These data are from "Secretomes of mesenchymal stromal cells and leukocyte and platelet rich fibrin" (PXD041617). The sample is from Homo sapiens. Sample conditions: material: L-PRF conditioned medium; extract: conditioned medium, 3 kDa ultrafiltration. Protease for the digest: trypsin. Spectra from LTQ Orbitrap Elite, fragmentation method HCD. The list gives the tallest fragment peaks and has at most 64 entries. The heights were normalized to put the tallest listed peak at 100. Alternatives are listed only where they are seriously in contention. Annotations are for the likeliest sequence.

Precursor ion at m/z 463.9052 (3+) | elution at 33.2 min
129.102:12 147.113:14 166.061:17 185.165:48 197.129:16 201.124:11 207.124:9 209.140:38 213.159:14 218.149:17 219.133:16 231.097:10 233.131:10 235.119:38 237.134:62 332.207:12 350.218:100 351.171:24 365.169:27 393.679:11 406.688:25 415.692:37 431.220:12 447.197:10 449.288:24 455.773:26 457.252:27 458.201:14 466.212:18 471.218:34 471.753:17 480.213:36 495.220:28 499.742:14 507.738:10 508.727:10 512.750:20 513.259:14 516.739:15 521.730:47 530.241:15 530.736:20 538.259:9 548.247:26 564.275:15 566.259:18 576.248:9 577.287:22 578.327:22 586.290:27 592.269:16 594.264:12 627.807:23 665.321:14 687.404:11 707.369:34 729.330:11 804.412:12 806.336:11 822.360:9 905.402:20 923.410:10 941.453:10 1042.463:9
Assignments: 350.218: b(3); 185.165: a(2); 471.218: y(8)++; 707.369: b(6); 495.220: int(HVEE); 586.290: y(5); 406.688: y(7)++; 449.288: b(4); 627.807: b(11)-H2O++; 577.287: b(10)-H2O++; 578.327: b(5); 566.259: int(PHTET); 219.133: y(2); 213.159: b(2); 665.321: y(6)-H2O; 332.207: b(3)-H2O; 431.220: y(4)-H2O; 804.412: b(7); 201.124: y(2)-H2O; 923.410: y(8)-H2O
Interpretation: LVHVEEPHTETV (secure, 99%)
Chemical formula: C61H96N16O21
Calculated monoisotopic mass: 1388.6936 Da
Precursor mass error: +0.1 ppm
Intensity explained: 38%
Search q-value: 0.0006
Source protein: Alpha-2-macroglobulin (A2M, P01023)
Taxon: Homo sapiens
Residues the ladder does not order: L1-V2, H8-E10, T11-V12